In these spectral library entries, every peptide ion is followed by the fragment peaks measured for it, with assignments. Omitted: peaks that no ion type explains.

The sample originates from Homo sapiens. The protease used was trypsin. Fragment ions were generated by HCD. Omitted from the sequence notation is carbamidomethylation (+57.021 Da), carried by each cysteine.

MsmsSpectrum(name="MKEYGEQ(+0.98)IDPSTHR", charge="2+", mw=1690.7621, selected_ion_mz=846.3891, x=[175.12, 243.12, 260.14, 268.13, 286.14, 312.18, 371.18, 389.19, 413.23, 524.25, 552.25, 579.30, 580.28, 597.31, 609.27, 708.31, 712.34, 716.82, 738.31, 780.87, 825.42, 837.38, 867.36, 954.47, 980.44, 1083.51, 1095.47, 1140.53, 1303.59, 1414.63, 1432.63], ab=[74, 13, 108, 12, 40, 30, 47, 208, 13, 13, 66, 15, 26, 1000, 14, 14, 138, 46, 38, 69, 70, 66, 36, 141, 35, 58, 299, 200, 219, 22, 144], annotation=["y1", "b2-NH3", "b2", "internal PST-H2O", "internal PST", "y2", "b3-H2O", "b3", "y3", "a4", "b4", "y5-H2O", "y5-NH3", "y5", "b5", "y12-NH3++", "y6", "y12++", "b6", "y13++", "y7", "precursor-H2O++", "b7", "y8", "b8", "y9", "b9", "y10", "y11", "y12-H2O", "y12"])
Confidence in the match: very high

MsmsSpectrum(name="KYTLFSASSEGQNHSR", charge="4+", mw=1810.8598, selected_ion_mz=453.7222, x=[101.07, 102.06, 110.07, 112.09, 120.08, 136.08, 158.09, 175.12, 262.15, 292.17, 349.67, 399.21, 405.19, 448.70, 457.71, 501.22, 506.30, 513.25, 635.36, 641.32, 653.37, 681.31, 698.33, 722.38, 827.38], ab=[111, 218, 486, 61, 1000, 249, 83, 392, 127, 41, 106, 76, 55, 38, 93, 101, 126, 128, 88, 43, 53, 61, 240, 40, 79], annotation=["imm Q", "imm E", "imm H", "imm R-NH3", "imm F", "imm Y", "y1-NH3", "y1", "y2", "b2", "y6++", "y3", "y7-H2O++", "y8-H2O++", "y8++", "y9++", "b4", "y4", "b5-H2O", "y5", "b5", "y6-NH3", "y6", "b6-H2O", "y7"])
Confidence in the match: very high

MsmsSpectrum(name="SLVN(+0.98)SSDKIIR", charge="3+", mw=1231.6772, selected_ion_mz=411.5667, x=[173.13, 175.07, 175.12, 187.11, 201.12, 203.07, 215.10, 288.20, 302.13, 366.22, 400.74, 401.29, 409.74, 458.25, 467.25, 507.78, 516.79, 529.38, 573.34, 644.41, 731.44, 818.47, 933.50], ab=[1000, 17, 92, 43, 201, 18, 86, 56, 18, 16, 16, 73, 164, 18, 156, 44, 436, 107, 12, 51, 53, 122, 58], annotation=["a2", "internal SS", "y1", "internal VN(+0.98)-CO", "b2", "internal N(+0.98)S", "internal VN(+0.98)", "y2", "internal VN(+0.98)S", "y6++", "y7-H2O++", "y3", "y7++", "y8-H2O++", "y8++", "y9-H2O++", "y9++", "y4", "y10++", "y5", "y6", "y7", "y8"])
Confidence in the match: very high

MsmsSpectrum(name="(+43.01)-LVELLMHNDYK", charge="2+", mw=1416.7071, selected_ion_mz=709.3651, x=[256.17, 310.18, 342.20, 367.14, 385.21, 498.29, 517.26, 539.25, 611.38, 676.30, 700.85, 807.34, 920.43, 1033.51, 1108.54, 1162.55], ab=[340, 563, 180, 117, 732, 177, 133, 322, 168, 583, 156, 704, 1000, 494, 161, 603], annotation=["b2", "y2", "internal VEL", "internal HND", "b3", "b4", "y8++", "y4", "b5", "y5", "precursor-NH3++", "y6", "y7", "y8", "b9", "y9"])
Confidence in the match: very high

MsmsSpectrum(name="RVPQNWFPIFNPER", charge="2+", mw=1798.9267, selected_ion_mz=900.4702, x=[112.09, 120.08, 157.11, 158.09, 175.12, 199.11, 212.10, 226.12, 227.10, 228.18, 239.15, 256.18, 340.16, 384.19, 401.21, 472.25, 481.29, 498.23, 513.27, 595.32, 645.31, 772.89, 781.41, 855.43, 872.46, 891.47, 891.96, 911.45, 928.48, 1019.54, 1110.63, 1138.61, 1285.70, 1319.64, 1399.73, 1544.78, 1597.83, 1625.83, 1643.85], ab=[17, 90, 111, 19, 506, 12, 12, 57, 55, 92, 54, 128, 21, 241, 130, 18, 26, 120, 20, 54, 25, 70, 28, 91, 158, 73, 1000, 21, 190, 100, 46, 120, 122, 28, 237, 230, 23, 257, 101], annotation=["imm R-NH3", "imm F", "y1-H2O", "y1-NH3", "y1", "internal PE-CO", "internal NP", "internal PQ", "internal PE", "a2", "b2-NH3", "b2", "internal PQN", "y3-NH3", "y3", "internal PIFN", "b4", "y4-NH3", "b8++", "b5", "y5-NH3", "y12++", "b6", "y7-NH3", "y7", "precursor-H2O++", "precursor-NH3++", "b7-NH3", "b7", "y8", "a9", "b9", "b10", "y10", "b11", "y12", "a13", "b13", "y13"])
Confidence in the match: very high